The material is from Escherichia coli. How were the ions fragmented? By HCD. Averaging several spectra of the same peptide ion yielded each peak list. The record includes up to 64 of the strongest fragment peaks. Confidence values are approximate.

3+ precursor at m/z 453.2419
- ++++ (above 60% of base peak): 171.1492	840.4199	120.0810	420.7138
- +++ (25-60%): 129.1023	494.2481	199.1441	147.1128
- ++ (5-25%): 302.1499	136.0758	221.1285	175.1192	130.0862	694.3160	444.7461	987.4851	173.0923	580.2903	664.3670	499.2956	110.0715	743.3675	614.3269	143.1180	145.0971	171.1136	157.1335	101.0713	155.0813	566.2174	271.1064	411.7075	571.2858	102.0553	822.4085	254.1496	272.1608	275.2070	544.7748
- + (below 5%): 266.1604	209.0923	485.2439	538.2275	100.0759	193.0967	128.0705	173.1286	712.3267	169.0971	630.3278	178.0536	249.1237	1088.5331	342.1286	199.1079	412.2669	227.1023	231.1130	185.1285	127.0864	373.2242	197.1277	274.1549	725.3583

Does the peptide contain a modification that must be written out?
No.

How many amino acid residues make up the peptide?
The peptide is 12 residues long.

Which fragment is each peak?
y1 147.11; y2 275.21; y3 412.27; y4 499.30; y5 614.33; y6 743.37; y7 840.42; y7^2 420.71; y8 987.49; y8^2 494.25; y9 1088.53; y9^2 544.77; y10^2 580.29; b2 199.14; y1-18 129.10; y1-17 130.09; y6-18 725.36; y7-18 822.41; y7-18^2 411.71; y8-18^2 485.24; y10-18^2 571.29; a2 171.15; int VA-28 143.12; int AT-28 145.10; int AT-18 155.08; int VA 171.11; int AT 173.09; int PE-28 199.11; int PE-18 209.09; int TF-28 221.13; int PE 227.10; int TF-18 231.11; int TF 249.12; int VAT-18 254.15; int HK 266.16; int VAT 272.16; int PED 342.13; int PEDSH 566.22; int PEDSHK 694.32; immonium E 102.06; immonium H 110.07; immonium F 120.08

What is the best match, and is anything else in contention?
VVATFPEDSHKK
Confidence: 99%

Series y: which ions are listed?
y1, y2, y3, y4, y5, y6, y7, y8, y9 and y10.

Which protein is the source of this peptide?
Molybdate-binding protein ModA (modA, P37329), residues 206 to 217.